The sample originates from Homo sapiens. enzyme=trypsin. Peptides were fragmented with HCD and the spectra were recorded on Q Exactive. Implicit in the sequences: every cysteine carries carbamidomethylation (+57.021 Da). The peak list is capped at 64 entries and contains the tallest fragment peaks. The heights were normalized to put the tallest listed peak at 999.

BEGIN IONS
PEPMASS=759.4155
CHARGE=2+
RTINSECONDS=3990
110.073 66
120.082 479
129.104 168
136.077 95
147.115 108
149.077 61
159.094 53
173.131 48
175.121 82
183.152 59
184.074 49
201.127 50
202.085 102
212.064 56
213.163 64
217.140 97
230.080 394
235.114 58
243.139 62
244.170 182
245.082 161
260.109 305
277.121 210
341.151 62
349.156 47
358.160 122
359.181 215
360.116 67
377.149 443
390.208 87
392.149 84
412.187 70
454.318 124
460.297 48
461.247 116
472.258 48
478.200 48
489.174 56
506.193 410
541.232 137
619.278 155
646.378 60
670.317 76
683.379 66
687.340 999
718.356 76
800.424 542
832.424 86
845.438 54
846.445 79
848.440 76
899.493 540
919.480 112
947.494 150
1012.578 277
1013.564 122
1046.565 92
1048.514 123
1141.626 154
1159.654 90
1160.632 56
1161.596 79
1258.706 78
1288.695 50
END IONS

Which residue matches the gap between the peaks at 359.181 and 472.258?
The gap equals 113.077 and corresponds to leucine or isoleucine (L/I), which has a residue mass of 113.084.

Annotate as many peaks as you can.
y1-H2O: 129.10
imm Y: 136.08
y1: 147.12
y2: 244.17
b2: 260.11
b3: 359.18
b4: 472.26
y7: 683.38
y8: 846.45
y9: 947.49
y10: 1046.57
y11-H2O: 1141.63
y11: 1159.65
b11: 1161.60
y12: 1258.71

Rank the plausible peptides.
MQVLVTYGGDPIPK, near certain, 99%

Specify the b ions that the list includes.
b2, b3, b4 and b11.

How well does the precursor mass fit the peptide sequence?
The theoretical m/z is 759.4053, which gives an error of +13.5 ppm.

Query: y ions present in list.
y1, y2, y7, y8, y9, y10, y11 and y12.